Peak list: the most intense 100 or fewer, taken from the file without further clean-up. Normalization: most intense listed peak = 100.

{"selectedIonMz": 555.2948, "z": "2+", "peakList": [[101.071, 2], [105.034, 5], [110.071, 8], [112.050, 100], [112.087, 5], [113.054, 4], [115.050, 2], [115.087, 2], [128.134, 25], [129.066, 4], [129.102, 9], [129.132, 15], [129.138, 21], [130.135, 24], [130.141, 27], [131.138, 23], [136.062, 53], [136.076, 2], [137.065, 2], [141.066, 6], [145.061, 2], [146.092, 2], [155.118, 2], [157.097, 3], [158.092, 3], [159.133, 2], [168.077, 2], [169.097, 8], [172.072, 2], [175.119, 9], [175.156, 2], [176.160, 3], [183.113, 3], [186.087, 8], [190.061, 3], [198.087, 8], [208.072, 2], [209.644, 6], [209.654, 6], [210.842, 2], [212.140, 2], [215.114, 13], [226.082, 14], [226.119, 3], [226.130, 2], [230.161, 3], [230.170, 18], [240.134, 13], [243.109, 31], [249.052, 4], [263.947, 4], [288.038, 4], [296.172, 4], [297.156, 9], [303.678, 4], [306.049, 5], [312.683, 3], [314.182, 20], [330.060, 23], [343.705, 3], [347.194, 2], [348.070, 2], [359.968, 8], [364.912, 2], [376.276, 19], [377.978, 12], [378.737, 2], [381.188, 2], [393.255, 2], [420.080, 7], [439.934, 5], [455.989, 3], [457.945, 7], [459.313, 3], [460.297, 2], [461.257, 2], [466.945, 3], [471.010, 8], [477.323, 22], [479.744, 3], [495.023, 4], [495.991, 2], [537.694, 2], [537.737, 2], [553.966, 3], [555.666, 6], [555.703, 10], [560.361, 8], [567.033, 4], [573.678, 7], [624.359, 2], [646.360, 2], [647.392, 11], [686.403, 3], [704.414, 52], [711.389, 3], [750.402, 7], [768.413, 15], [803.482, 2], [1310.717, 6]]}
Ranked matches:
1. GGAGVGSM[Oxidation]TK[TMT6plex] - very high
Precursor mass error: +0.1 ppm
Matched intensity: 42%
Bonds covered: 8 of 9
Protein: Small ribosomal subunit protein eS19 (RPS19, P39019)
Protein positions: 68-77
Precursor neutral mass: 1108.575 Da
Residues whose order the peaks leave open: none
Fragment assignments:
b2 115.050
tag reporter 128.134
tag reporter 129.132
tag reporter 129.138
tag reporter 130.135
tag reporter 130.141
tag reporter 131.138
a3 158.092
b3-H2O 168.077
b3 186.087
a4 215.114
intact tag 230.170
b4 243.109
y1 376.276
b6-H2O 381.188
y2-H2O 459.313
y2-NH3 460.297
y2 477.323
y3-CH4SO 560.361
y3 624.359
y4-CH4SO 647.392
y5-CH4SO 704.414
y4 711.389
y5-H2O 750.402
y5 768.413
y6-CH4SO 803.482

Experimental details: The sample derives from Homo sapiens. Experimental condition: strain: SPC2 induced pluripotent stem cell line; material: iPSC-derived alveolar epithelial type 2 cells; time: day 113 of differentiation; medium: CK+DCI medium, 3D Matrigel alveolospheres. Protein cleavage by trypsin. MS/MS acquired on Q Exactive HF-X. Charge deconvolution was applied to those fragments whose charge was readable.